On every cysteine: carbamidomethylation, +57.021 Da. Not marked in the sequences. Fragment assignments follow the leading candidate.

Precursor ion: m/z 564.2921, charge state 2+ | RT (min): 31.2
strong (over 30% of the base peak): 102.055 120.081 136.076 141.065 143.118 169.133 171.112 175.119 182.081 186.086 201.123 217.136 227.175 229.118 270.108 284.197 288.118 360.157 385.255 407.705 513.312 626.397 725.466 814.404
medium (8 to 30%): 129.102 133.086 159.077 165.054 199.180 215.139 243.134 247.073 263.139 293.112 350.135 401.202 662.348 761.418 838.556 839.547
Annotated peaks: y1+ +Y = 182.081, b6+ = 662.348, b7+ +V = 761.418, y2-NH3+ = 293.112, y3-NH3+ = 350.135, imm F = 120.081, imm Y = 136.076
Rank 1: KGDTIFVGQY - probable, 85%
Mods: none; Error: +3.3 ppm; Bonds covered: 3 of 9; Precursor neutral mass: 1126.570 Da; Termini: one end was not made by the enzyme

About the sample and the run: Origin (species): Arabidopsis thaliana. Anthers at flower stages 12-15 were collected; proteins were immunoprecipitated via the FLAG or GFP tag and analysed by LC-MS/MS on an LTQ instrument. The sample: material: anthers; time: flower stage 12-15; genotype: QQS overexpression (35S:QQS-Flag); extract: anti-FLAG immunoprecipitation. Digestion of the proteins employed trypsin. MS2 spectra: HCD, acquired on LTQ.